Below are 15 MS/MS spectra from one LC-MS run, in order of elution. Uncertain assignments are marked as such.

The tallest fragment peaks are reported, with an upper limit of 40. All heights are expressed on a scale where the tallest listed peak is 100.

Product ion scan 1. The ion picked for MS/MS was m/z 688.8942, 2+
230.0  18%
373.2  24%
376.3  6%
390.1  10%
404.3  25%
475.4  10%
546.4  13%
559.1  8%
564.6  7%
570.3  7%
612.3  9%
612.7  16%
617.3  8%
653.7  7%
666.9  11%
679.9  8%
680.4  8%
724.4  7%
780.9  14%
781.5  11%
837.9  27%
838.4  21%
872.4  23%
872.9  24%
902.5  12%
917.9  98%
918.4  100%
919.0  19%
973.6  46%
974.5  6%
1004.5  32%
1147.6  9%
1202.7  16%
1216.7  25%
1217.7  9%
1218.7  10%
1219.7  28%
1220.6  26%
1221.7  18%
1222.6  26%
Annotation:
373.2  y3+
902.5  y9+
973.6  y10+
404.3  b1+
475.4  b2+
546.4  b3+
617.3  b4+
1004.5  b8+
1202.7  b10+
872.4  b7-NH3+
376.3  a1+
679.9  prec-H2O++
974.5  y10+ M+1
Likeliest peptide: (tmtpro)-VAAAGNTDVVR
Confidence: 99%
Molecular formula: C52[13C]7H102N16[15N]2O19; Theoretical neutral mass: 1375.7744 Da; Stretches of unproven order: G5-D8

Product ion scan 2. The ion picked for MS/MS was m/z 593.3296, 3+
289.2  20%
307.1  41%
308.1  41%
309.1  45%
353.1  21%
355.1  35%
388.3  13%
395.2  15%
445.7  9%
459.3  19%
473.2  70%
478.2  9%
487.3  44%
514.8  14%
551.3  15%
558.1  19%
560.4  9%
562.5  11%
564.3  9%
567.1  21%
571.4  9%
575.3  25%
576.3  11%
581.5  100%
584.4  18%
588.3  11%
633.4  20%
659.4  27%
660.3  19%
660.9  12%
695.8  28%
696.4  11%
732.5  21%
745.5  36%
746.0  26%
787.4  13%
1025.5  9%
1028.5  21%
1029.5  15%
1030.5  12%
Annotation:
289.2  y2+
388.3  y3+
459.3  y4+
588.3  y5+
659.4  y6+
787.4  y7+
562.5  b3+
633.4  b4+
732.5  b5+
445.7  b7++
560.4  b9++
695.8  b12++
745.5  b13++
1028.5  y10-H2O+
514.8  y10-H2O++
564.3  y11-H2O++
473.2  b2-H2O+
487.3  b8-H2O++
551.3  b9-H2O++
1029.5  y10-H2O+ M+1
Likeliest peptide: (tmtpro)-SVAAVGTTQAEAVNR
Confidence: 99%
Molecular formula: C68[13C]7H129N21[15N]2O26; Theoretical neutral mass: 1776.9655 Da; Species: Streptomyces formicae; Stretches of unproven order: S1-A3, G6-T7, N14-R15

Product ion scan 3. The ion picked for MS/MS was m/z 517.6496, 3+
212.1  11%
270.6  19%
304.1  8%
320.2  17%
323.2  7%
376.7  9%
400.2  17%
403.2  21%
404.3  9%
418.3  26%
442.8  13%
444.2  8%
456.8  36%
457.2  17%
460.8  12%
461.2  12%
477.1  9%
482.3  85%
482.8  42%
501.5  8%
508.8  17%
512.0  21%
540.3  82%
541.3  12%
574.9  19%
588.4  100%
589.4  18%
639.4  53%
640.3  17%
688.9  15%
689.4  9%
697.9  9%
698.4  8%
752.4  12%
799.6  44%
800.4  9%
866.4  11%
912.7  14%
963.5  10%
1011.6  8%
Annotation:
304.1  y2+
403.2  y3+
540.3  y4+
270.6  y4++
639.4  y5+
320.2  y5++
752.4  y6+
376.7  y6++
866.4  y7+
963.5  y8+
482.3  y8++
418.3  b1+
588.4  b3+
799.6  b5+
400.2  b5++
912.7  b6+
456.8  b6++
1011.6  b7+
574.9  b8++
688.9  b10++
508.8  y9-H2O++
512.0  prec-H2O+++
541.3  y4+ M+1
589.4  b3+ M+1
640.3  y5+ M+1
Likeliest peptide: (tmtpro)-LVAPNIVHVER
Confidence: 99%
Molecular formula: C64[13C]7H120N18[15N]2O18; Theoretical neutral mass: 1549.9265 Da; Stretches of unproven order: V2-A3

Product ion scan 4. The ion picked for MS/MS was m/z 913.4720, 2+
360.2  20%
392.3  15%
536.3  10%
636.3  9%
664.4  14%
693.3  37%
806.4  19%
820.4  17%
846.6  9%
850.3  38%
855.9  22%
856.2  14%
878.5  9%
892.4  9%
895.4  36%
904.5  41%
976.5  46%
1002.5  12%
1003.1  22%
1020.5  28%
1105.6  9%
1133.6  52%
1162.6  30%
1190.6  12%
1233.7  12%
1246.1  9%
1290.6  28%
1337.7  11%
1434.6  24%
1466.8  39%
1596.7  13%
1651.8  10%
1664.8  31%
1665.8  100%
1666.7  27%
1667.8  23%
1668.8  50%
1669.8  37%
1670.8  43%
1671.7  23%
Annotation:
360.2  y4+
636.3  y6+
693.3  y7+
806.4  y8+
976.5  y10+
1105.6  y11+
1162.6  y12+
1233.7  y13+
1290.6  y14+
1434.6  y16+
392.3  b1+
536.3  b3+
664.4  b5+
850.3  b7+
1020.5  b9+
1133.6  b10+
1190.6  b11+
1337.7  b12+
1466.8  b13+
1651.8  b16+
1002.5  b9-H2O+
904.5  prec-H2O++
Likeliest peptide: (tmtpro)-SGSGAGEGLIGFEGAGR
Confidence: 99%
Molecular formula: C71[13C]7H125N21[15N]2O27; Theoretical neutral mass: 1824.9291 Da; Stretches of unproven order: G2-S3, G8-L9, G14-G16

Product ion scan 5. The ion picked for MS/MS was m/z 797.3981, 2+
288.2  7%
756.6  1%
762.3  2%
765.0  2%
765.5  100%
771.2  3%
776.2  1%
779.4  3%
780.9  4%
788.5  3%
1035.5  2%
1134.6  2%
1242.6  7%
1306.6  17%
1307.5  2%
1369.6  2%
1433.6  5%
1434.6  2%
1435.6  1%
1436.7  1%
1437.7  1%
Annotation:
288.2  y2+
779.4  y7+
1035.5  b6+
1134.6  b7+
1306.6  b9+
788.5  prec-H2O++
1307.5  b9+ M+1
Likeliest peptide: (tmtpro)-SEM(ox)FGYVGDLR
Confidence: 85%
Molecular formula: C64[13C]7H109N15[15N]2O22S; Theoretical neutral mass: 1592.7829 Da; Species: Streptomyces formicae; Stretches of unproven order: S1-F4, G5-Y6, G8-D9, L10-R11

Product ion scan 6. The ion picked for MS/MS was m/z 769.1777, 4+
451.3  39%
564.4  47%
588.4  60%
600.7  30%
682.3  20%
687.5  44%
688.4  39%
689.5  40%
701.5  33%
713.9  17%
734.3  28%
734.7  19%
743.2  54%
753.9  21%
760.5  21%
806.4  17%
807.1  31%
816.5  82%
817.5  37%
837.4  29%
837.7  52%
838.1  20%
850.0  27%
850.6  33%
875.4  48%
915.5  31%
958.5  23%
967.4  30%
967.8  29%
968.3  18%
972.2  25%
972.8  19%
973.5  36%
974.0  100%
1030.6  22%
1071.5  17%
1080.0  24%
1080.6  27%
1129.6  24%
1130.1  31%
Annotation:
451.3  y1+
564.4  y2+
701.5  y3+
689.5  y6++
806.4  y8++
850.0  y9++
600.7  y10+++
958.5  y11++
682.3  y12+++
1080.0  y13++
588.4  b3+
687.5  b4+
915.5  b6+
1030.6  b7+
837.7  b17+++
875.4  b18+++
816.5  y4+ or b5+
1071.5  y13-NH3++ or y13-H2O++
1129.6  y14++ or b15++
Likeliest peptide: (tmtpro)-VAIVEVDEDTSAYEK(tmtpro)N(deam)HIK(tmtpro)
Confidence: 70%

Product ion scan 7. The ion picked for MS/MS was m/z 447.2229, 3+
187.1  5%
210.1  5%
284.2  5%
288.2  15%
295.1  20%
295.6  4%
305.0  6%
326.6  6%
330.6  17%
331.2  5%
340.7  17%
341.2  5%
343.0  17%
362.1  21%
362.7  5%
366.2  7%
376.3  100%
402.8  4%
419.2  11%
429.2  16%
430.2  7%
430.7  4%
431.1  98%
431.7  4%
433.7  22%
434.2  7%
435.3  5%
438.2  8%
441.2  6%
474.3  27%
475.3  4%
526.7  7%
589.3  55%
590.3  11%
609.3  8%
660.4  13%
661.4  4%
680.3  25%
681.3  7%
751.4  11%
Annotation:
288.2  y2+
474.3  y3+
589.3  y4+
295.1  y4++
660.4  y5+
330.6  y5++
366.2  y6++
609.3  b5+
680.3  b6+
340.7  b6++
751.4  b7+
376.3  b7++
433.7  b8++
526.7  b9++
187.1  a2+
475.3  y3+ M+1
590.3  y4+ M+1
661.4  y5+ M+1
681.3  b6+ M+1
Likeliest peptide: DVHAWAADWLR
Confidence: 99%
Molecular formula: C62H86N18O16; Theoretical neutral mass: 1338.6469 Da; Species: Streptomyces formicae; Stretches of unproven order: D1-W5, L10-R11

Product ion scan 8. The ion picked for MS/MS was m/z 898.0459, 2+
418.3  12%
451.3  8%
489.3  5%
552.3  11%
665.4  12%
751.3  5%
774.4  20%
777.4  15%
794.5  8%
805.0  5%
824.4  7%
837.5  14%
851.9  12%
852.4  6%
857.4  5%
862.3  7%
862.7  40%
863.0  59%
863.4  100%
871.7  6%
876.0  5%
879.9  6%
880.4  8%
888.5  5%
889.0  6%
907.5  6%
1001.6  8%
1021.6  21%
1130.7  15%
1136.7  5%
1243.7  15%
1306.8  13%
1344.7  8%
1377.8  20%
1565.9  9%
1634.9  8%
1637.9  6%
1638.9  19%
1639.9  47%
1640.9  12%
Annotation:
451.3  y1+
552.3  y2+
665.4  y3+
794.5  y4+
907.5  y5+
1021.6  y6+
1136.7  y7+
1306.8  y9+
1377.8  y10+
418.3  b1+
489.3  b2+
774.4  b5+
888.5  b6+
1001.6  b7+
1130.7  b8+
1243.7  b9+
1344.7  b10+
777.4  y4-NH3+
889.0  prec-H2O++
Likeliest peptide: (tmtpro)-LAGLDNLELTK(tmtpro)
Confidence: 99%
Molecular formula: C68[13C]14H141N15[15N]4O24; Theoretical neutral mass: 1794.0748 Da; Stretches of unproven order: G3-L4

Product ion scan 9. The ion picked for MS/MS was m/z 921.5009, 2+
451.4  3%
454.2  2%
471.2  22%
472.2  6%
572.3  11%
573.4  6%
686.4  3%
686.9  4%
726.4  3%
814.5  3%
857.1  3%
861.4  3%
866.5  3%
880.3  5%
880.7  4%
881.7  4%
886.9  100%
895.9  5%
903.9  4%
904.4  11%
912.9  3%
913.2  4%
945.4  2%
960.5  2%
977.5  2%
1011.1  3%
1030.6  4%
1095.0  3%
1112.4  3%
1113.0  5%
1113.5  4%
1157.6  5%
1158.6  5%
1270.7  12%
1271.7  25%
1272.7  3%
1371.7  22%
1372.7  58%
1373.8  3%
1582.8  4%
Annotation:
471.2  y4+
572.3  y5+
866.5  b5+
1157.6  b8+
1270.7  b9+
1371.7  b10+
454.2  y4-NH3+
472.2  y4+ M+1
1158.6  b8+ M+1
Likeliest peptide: (tmtpro)-IVADYYGALTPINQ
Confidence: 65%

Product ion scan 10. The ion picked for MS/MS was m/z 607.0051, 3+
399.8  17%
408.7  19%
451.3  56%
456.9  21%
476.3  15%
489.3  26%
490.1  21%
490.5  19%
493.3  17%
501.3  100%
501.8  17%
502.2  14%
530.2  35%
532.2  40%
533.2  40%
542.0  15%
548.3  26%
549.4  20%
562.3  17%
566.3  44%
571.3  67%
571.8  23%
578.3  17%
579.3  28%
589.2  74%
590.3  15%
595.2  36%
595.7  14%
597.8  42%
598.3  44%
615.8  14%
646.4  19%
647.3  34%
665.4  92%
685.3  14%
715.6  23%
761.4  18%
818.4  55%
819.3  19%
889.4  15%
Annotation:
646.4  y5+
761.4  y6+
818.4  y7+
889.4  y8+
489.3  b2+
715.6  b4+
501.3  b7++
530.2  b8++
615.8  b10++
665.4  b11++
819.3  y7+ M+1
Likeliest peptide: (tmtpro)-LAILTNAGDGVWER
Confidence: 99%
Molecular formula: C75[13C]7H132N20[15N]2O24; Theoretical neutral mass: 1817.9960 Da; Species: Streptomyces formicae; Stretches of unproven order: L1-A2, T5-N6, W12-R14

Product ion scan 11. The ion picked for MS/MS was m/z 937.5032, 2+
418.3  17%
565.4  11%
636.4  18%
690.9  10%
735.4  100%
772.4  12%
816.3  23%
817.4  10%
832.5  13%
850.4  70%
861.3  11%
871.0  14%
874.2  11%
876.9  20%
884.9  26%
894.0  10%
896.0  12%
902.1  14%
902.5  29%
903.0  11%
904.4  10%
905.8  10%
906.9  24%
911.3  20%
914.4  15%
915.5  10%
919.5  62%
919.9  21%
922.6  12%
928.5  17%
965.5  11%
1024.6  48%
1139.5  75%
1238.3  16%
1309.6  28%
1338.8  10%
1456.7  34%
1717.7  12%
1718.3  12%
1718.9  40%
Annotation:
850.4  y8+
965.5  y9+
1139.5  y11+
1309.6  y13+
1456.7  y14+
418.3  b1+
565.4  b2+
636.4  b3+
1024.6  b7+
832.5  y8-H2O+
735.4  y7+ or b4+
928.5  prec-H2O++
Likeliest peptide: (tmtpro)-LFAVSSN(deam)DAGAFTLR
Confidence: 99%
Molecular formula: C78[13C]7H133N19[15N]2O26; Theoretical neutral mass: 1872.9906 Da; Species: Streptomyces formicae; Stretches of unproven order: D8-R15

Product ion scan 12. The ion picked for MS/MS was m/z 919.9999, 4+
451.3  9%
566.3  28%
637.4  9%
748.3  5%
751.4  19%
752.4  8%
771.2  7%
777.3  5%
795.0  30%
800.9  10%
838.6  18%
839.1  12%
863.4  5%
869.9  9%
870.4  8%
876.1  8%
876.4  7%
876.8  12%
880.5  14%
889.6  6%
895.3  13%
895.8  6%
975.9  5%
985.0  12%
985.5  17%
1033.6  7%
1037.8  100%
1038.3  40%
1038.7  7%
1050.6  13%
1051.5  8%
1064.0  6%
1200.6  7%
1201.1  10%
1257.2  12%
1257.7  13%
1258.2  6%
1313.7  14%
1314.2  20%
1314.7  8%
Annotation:
451.3  y1+
566.3  y2+
637.4  y3+
751.4  y4+
880.5  y5+
1050.6  y7+
869.9  b10++
985.5  b12++
1064.0  b14++
1201.1  b17++
1257.7  b18++
1314.2  b19++
863.4  y5-NH3+
1033.6  y7-NH3+
752.4  y4+ M+1
1051.5  y7+ M+1
Likeliest peptide: (tmtpro)-VDPVVDTFK(tmtpro)ETEGTDSALIGLENADK(tmtpro) selected as M+1
Confidence: 90%
Molecular formula: C143[13C]21H266N32[15N]6O55; Theoretical neutral mass: 3674.9712 Da; Species: Streptomyces formicae; Stretches of unproven order: V1-E10, T11-E12, G13-T14, D15-A17, G20-L21

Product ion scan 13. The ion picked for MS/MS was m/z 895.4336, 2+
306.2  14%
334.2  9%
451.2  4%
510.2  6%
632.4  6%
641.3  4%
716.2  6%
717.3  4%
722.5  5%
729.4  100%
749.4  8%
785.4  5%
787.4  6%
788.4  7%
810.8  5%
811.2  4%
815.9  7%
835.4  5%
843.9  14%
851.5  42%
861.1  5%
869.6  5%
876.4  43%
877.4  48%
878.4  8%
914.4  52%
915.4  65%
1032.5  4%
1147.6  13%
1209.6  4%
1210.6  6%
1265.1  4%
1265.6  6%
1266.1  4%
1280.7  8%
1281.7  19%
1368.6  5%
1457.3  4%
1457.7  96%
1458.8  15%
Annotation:
510.2  y5+
876.4  y9+
785.4  b4+
914.4  b5+
1209.6  b8+
1280.7  b9+
Likeliest peptide: (tmtpro)-AFDFEPPTASFDAA
Confidence: 60%

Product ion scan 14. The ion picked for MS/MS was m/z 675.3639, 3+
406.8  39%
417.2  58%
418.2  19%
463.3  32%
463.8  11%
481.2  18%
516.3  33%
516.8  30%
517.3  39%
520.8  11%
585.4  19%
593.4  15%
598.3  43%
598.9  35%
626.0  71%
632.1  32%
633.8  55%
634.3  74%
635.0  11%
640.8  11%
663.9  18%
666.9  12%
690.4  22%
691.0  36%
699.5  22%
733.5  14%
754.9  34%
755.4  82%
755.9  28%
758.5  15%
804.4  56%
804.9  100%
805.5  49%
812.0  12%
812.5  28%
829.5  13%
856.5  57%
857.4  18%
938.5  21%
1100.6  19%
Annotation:
417.2  y4+
516.3  y5+
758.5  y7+
829.5  y8+
733.5  b4+
598.3  b8++
633.8  b9++
690.4  b10++
755.4  b11++
804.9  b12++
Likeliest peptide: (tmtpro)-LDEALDAYALEVPSTL
Confidence: 90%
Molecular formula: C85[13C]7H147N17[15N]2O31; Theoretical neutral mass: 2023.0686 Da; Species: Streptomyces formicae; Stretches of unproven order: L1-A4, L5-Y8, P13-L16

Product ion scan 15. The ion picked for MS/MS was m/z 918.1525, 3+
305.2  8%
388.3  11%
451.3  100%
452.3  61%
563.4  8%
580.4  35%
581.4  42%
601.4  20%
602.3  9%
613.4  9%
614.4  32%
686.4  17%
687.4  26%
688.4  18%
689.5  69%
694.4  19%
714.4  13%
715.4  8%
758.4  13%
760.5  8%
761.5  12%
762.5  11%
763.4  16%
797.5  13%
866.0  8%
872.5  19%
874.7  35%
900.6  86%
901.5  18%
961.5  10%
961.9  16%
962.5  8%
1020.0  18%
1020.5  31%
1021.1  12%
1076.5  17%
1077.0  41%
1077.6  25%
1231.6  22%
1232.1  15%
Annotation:
601.4  y5+
714.4  y6+
872.5  b7+
1020.5  b19++
1077.0  b20++
1231.6  b23++
961.5  b18-H2O++
602.3  y5+ M+1
715.4  y6+ M+1
Likeliest peptide: (tmtpro)-VGGGPLSDAYTGDTATTAVLPVLC(cam)L
Confidence: 60%

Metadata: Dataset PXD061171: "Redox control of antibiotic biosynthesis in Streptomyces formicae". Sample species: Streptomyces formicae. Proteolytic enzyme: trypsin. MS/MS on Orbitrap Eclipse, fragmentation by CID. Fragments were measured at unit resolution, so match them within 0.5 m/z.